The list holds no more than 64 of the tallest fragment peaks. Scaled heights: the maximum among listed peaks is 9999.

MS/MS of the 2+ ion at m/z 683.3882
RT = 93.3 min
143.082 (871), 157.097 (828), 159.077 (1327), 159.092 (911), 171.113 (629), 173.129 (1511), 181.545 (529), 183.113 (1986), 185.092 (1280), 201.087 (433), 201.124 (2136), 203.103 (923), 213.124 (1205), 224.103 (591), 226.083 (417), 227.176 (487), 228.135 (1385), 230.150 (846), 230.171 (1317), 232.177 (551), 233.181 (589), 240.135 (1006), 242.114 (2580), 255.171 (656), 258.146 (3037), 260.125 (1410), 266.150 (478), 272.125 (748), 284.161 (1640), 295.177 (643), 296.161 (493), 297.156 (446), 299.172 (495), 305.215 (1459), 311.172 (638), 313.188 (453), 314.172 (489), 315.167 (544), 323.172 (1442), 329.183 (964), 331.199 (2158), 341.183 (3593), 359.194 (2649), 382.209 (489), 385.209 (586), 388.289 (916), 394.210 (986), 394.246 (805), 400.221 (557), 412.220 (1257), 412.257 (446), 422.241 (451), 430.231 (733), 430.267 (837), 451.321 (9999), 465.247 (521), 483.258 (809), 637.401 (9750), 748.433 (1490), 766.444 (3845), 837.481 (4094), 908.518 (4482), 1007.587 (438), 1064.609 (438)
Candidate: VTTGVAAEWK(+304.21) (confidence 0.99)
Elemental formula: C56[13C]7H101N13[15N]2O18
Calculated monoisotopic mass: 1364.7625 Da
Mass error: -0.4 ppm
Taxon: Mus musculus
Annotated peaks: internal-AA at 143.08, internal-GV at 157.10, internal-TG at 159.08, imm W at 159.09, internal-VA at 171.11, a2 at 173.13, b2-H2O at 183.11, internal-TT-H2O at 185.09, internal-AE at 201.09, b2 at 201.12, internal-TT at 203.10, internal-GVA at 228.14, internal-TGV-H2O at 240.14, internal-TTG-H2O at 242.11, internal-TGV at 258.15, internal-TTG at 260.13, internal-AAE at 272.13, b3-H2O at 284.16, internal-GVAA at 299.17, intact tag at 305.22, internal-TGVA at 329.18, a4 at 331.20, b4-H2O at 341.18, b4 at 359.19, y1 at 451.32, y2 at 637.40, y3-H2O at 748.43, y3 at 766.44, y4 at 837.48, y5 at 908.52, y6 at 1007.59, y7 at 1064.61

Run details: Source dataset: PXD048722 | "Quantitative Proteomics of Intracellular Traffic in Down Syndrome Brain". Organism of origin: Mus musculus. Sample details: strain: Ts65Dn x B6C3F1 offspring; material: cerebral cortex synaptic fraction; extract: Triton-insoluble synaptic fraction. Proteolysis: trypsin. Mass spectrometer used: Orbitrap Fusion.